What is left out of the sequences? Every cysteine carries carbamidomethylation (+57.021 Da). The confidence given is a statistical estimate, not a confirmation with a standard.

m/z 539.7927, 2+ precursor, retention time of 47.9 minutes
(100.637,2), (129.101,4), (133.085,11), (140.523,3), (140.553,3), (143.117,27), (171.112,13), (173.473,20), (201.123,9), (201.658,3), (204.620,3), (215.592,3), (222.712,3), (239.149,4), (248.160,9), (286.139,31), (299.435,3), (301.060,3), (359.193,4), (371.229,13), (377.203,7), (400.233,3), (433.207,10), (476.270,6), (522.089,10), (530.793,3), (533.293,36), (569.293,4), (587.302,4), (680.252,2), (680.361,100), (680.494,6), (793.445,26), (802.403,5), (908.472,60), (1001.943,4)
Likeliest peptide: GLDIFGVETK [99%]
Intensity explained: 73%
Backbone bonds with an ion: 7 of 9
Protein match: Translation machinery-associated protein 22 (tma22, B6JY28)
Location: 112-121
Species: Schizosaccharomyces japonicus
Observed mass: 1077.571 Da
Residues the ladder does not order: G1-L2, T9-K10
Peaks accounted for:
129.101  y1-H2O
143.117  a2
171.112  b2
248.160  y2
286.139  b3
359.193  y3-H2O
377.203  y3
433.207  int(DIFG)
476.270  y4
533.293  y5
680.361  y6
793.445  y7
908.472  y8

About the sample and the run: The sample is from Schizosaccharomyces japonicus. The sample: material: vegetative cells; genotype: Pab2-TurboID fusion; treatment: bait: Pab2-TurboID proximity labeling; extract: streptavidin enrichment of biotinylated proteins. Digestion enzyme: trypsin. The spectra come from Orbitrap Fusion, and fragmentation was by HCD.